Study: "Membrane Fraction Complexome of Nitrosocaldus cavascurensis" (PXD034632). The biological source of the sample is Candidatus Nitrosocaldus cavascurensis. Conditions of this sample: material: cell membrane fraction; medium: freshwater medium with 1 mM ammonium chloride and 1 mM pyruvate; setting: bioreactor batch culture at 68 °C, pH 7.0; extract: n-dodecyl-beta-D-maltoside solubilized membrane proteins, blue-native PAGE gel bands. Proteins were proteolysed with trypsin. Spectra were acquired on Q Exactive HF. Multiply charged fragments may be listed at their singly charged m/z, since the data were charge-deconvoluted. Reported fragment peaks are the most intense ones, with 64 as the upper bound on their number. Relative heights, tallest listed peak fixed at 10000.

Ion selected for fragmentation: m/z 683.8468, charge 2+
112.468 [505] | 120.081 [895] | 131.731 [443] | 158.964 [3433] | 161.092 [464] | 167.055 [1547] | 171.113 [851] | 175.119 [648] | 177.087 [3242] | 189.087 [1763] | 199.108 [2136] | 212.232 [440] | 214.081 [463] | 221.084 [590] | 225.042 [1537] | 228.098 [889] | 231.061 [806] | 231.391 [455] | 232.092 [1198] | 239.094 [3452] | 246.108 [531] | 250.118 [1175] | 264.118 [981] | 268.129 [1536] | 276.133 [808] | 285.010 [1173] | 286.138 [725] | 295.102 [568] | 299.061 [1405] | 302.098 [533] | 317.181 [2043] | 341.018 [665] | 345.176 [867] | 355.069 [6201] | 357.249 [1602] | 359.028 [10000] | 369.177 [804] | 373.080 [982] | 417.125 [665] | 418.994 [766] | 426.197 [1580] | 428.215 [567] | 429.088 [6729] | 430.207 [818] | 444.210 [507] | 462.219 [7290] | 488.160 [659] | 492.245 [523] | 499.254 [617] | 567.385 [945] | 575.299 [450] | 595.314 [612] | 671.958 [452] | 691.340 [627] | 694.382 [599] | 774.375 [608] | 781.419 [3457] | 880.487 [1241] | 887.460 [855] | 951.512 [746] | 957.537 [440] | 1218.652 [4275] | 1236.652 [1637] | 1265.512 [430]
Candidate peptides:
* SSGIFQATIPTSTG | 99%
PTMs: none
Elemental formula: C59H95N15O22
Theoretical neutral mass: 1365.6776 Da
Precursor error: +1.1 ppm
Intensity explained: 22%
Neutral mass: 1365.679 Da
Order taken from the database: S1-G3, Q6-A7, P10-T11, T13-G14
Ion assignments: imm(F) = 120.081, y2 = 177.087, b3-H2O = 214.081, b3 = 232.092, y3-H2O = 246.108, y3 = 264.118, a4 = 317.181, b4 = 345.176, y5-H2O = 444.210, y5 = 462.219, b5 = 492.245, y6 = 575.299, b7 = 691.340, b8-H2O = 774.375, b9-H2O = 887.460